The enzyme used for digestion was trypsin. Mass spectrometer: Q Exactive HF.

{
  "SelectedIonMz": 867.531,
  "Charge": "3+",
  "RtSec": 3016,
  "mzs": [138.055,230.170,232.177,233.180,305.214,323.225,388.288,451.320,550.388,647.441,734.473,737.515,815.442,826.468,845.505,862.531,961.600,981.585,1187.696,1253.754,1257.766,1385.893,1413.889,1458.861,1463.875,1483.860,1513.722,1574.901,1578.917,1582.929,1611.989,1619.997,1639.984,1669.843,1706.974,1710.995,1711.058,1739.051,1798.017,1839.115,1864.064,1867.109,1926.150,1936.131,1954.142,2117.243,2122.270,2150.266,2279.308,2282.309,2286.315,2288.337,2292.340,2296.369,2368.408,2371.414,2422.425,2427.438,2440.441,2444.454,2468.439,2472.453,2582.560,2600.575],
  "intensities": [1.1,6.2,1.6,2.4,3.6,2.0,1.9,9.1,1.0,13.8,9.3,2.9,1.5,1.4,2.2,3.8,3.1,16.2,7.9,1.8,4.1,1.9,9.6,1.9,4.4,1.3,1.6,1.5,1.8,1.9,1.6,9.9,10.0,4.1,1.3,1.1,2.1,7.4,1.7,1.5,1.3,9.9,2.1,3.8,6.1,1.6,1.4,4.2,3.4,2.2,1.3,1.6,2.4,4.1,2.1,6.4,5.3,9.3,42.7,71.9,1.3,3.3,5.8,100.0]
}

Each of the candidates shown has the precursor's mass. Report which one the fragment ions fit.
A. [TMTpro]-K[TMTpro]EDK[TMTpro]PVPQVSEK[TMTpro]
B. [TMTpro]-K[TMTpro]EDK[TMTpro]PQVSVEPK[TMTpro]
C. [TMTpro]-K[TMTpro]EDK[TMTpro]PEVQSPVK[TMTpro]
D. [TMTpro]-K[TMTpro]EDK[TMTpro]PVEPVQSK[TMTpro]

C
The matched b and y ions number 8 for A, 8 for B, 17 for C and 10 for D.

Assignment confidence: 0.99
Identified fragments: 305.214 -> tag ion, 451.320 -> y1, 550.388 -> y2, 647.441 -> y3, 734.473 -> y4, 737.515 -> b1, 845.505 -> y5-NH3, 862.531 -> y5, 961.600 -> y6, 981.585 -> b3, 1187.696 -> y8, 1385.893 -> a4, 1413.889 -> b4, 1611.989 -> a6, 1619.997 -> y9, 1639.984 -> b6, 1711.058 -> a7, 1739.051 -> b7, 1839.115 -> a8, 1864.064 -> y11, 1867.109 -> b8, 1926.150 -> a9, 1936.131 -> b9-H2O, 1954.142 -> b9, 2122.270 -> a11, 2150.266 -> b11, 2600.575 -> parent